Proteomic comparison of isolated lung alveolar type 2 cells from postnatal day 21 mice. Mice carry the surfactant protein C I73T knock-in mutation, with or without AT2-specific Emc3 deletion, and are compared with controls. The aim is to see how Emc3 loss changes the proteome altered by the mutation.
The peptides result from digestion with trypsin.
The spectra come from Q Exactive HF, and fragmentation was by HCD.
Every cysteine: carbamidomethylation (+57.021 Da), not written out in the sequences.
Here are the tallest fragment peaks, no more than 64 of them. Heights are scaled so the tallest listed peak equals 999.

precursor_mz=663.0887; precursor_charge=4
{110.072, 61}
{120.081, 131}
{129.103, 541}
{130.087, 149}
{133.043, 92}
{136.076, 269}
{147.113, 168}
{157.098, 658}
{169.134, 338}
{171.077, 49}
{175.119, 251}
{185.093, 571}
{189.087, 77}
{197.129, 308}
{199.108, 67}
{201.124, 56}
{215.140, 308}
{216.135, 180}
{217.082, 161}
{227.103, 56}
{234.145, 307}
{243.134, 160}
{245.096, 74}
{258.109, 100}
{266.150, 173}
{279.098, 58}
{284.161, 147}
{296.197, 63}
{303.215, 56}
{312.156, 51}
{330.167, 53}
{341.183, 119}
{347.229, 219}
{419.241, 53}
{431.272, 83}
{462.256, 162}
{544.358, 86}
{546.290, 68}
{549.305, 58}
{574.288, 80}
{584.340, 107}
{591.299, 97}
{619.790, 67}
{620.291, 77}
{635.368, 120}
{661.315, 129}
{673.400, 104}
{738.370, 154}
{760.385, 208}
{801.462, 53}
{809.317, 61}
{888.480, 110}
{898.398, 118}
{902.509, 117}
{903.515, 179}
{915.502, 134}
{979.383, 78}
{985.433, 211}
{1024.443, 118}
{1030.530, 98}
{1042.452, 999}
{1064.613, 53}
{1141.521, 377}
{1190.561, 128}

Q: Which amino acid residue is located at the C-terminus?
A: Arginine [R].

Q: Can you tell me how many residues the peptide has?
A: The peptide is 22 residues long.

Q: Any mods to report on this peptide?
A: No modification to report.

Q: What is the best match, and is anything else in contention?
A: IESELSKPVVYDVCDNQEIQKR
Match confidence: very high

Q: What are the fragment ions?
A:
133.043 → C(cam) immonium
136.076 → Y immonium
175.119 → y1
215.140 → a2
243.134 → b2
303.215 → y2
312.156 → b3-18
330.167 → b3
431.272 → y3
544.358 → y4
673.400 → y5
801.462 → y6
915.502 → y7
1030.530 → y8
1190.561 → y9
Probable second peptide in the scan: SPVGSCFEDLSK/2 at m/z 663.31, with y1 147.113, b2 185.093, y2 234.145, b3 284.161, b4 341.183, y3 347.229, y4 462.256, y5 591.299, y6 738.370, y7 898.398, b9 979.383, y8 985.433, y9 1042.452, y10 1141.521